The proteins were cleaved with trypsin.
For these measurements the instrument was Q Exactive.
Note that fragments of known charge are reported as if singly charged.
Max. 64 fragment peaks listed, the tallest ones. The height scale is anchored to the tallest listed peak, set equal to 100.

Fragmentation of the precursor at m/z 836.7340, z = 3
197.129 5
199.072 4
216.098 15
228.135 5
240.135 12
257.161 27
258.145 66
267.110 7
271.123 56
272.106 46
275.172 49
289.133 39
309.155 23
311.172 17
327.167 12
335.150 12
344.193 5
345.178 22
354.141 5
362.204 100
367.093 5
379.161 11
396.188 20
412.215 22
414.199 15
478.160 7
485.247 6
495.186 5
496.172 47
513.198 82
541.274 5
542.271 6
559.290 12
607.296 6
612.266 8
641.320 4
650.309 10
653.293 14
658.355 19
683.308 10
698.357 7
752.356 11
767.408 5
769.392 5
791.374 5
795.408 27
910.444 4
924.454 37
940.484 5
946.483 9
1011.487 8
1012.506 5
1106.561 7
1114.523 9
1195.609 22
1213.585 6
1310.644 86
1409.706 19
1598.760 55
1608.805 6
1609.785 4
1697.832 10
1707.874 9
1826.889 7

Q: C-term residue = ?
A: Lysine (K).

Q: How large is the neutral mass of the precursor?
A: The expression (m/z − 1.00728) × 3 evaluates to 2507.180 Da.

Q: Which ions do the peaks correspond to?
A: y2 = 275.172, y3 = 362.204, y4 = 513.198, y5 = 612.266, y6 = 683.308, b2 = 289.133, b8 = 946.483, b9^2 = 542.271, b11^2 = 650.309, b14 = 1598.760, b15 = 1697.832, y2-H2O = 257.161, y2-NH3 = 258.145, y3-H2O = 344.193, y3-NH3 = 345.178, y4-H2O = 495.186, y4-NH3 = 496.172, b2-H2O = 271.123, b2-NH3 = 272.106, b14-NH3^2 = 791.374, internal-PV = 197.129, internal-NT = 216.098, internal-VQ = 228.135, internal-HE = 267.110, internal-PVN = 311.172, internal-HES = 354.141, internal-C[Trioxidation]SQ = 367.093, internal-ADVQ = 414.199, internal-PVNTF = 559.290, internal-PVNTFV = 658.355

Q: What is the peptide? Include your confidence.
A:
- C[Carbamidomethyl]KPVNTFVHESLADVQAVC[Trioxidation]SQK - 90%

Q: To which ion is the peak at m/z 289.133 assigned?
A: m/z 289.133: b2, the first 2 residues (CK), charge 1+.